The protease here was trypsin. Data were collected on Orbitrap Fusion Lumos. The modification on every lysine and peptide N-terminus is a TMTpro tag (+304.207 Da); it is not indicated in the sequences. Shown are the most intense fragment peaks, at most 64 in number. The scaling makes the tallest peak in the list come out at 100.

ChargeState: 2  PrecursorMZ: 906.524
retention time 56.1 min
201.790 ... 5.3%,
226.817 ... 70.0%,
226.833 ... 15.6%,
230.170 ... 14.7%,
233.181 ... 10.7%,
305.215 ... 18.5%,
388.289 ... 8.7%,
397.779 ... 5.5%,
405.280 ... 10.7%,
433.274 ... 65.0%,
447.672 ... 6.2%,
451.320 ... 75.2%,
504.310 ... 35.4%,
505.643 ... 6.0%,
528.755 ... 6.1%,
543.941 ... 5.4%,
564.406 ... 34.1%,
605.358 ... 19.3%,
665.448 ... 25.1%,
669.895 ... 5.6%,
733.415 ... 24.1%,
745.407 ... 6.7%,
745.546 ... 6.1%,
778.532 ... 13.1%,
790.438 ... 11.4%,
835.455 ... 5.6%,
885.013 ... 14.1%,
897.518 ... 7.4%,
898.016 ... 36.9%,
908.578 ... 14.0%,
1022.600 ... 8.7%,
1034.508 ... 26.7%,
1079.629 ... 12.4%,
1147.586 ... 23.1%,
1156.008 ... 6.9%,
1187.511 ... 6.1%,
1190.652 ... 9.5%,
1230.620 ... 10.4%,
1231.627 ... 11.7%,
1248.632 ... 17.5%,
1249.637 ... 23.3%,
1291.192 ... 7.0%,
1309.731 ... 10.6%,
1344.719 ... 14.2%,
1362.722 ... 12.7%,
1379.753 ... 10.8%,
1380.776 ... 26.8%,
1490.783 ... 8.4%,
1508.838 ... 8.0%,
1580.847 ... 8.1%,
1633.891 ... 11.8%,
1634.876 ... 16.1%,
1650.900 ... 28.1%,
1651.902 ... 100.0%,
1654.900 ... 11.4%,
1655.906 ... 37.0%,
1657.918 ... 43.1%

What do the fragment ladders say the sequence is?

Precursor m/z 906.524 at 2+ works out to 1811.033 Da neutral mass.

The y ladder begins at 19.018 (water plus a proton) and is read from the C-terminus:
y1 451.320: +432.302 = K(+304.21)
y2 564.406: +113.086 = L/I
y3 665.448: +101.042 = T
y4 778.532: +113.084 = L/I
y6 1022.600: +244.068 = a gap, perhaps D + E
y7 1079.629: +57.029 = G
y? 1379.753: +300.124 = a gap, perhaps H + Y, or N + W
From the last y ion to the intact peptide (MH+): 432.29 = Q with the terminal +304.21

b ladder (N-terminus first), start = proton (1.007):
b1 433.274: +432.267 = Q with the terminal +304.21
b2 504.310: +71.036 = A
b3 605.358: +101.048 = T
b4 733.415: +128.057 = Q
b5 790.438: +57.023 = G
b7 1034.508: +244.070 = a gap, perhaps D + E, or M(+15.99) + P
b8 1147.586: +113.078 = L/I
b9 1248.632: +101.046 = T
The whole peptide (MH+ - H2O) lies 545.40 above the last b ion, matching a gap, perhaps K(+304.21) + L/I

The steps fix QATQG[244.070]LTLK, where a mass stands for residues that they leave open. L stands for leucine or isoleucine, which have the same mass.

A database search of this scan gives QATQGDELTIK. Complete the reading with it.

244.070 = DE (calculated 244.070)
Whole peptide: calculated 1811.029 Da, measured 1811.033.

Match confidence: firm
Fragment annotation:
tag ion	305.215
a(1)+	405.280
b(1)+	433.274
y(1)+	451.320
b(2)+	504.310
y(2)+	564.406
b(3)+	605.358
y(3)+	665.448
b(4)+	733.415
y(4)+	778.532
b(5)+	790.438
precursor-H2O++	897.518
precursor-NH3++	898.016
y(6)+	1022.600
b(7)+	1034.508
y(7)+	1079.629
b(8)+	1147.586
y(8)-NH3+	1190.652
b(9)-H2O+	1230.620
b(9)-NH3+	1231.627
b(9)+	1248.632
b(9)+ isotope	1249.637
b(10)-NH3+	1344.719
y(10)-NH3+	1362.722
y(10)+	1379.753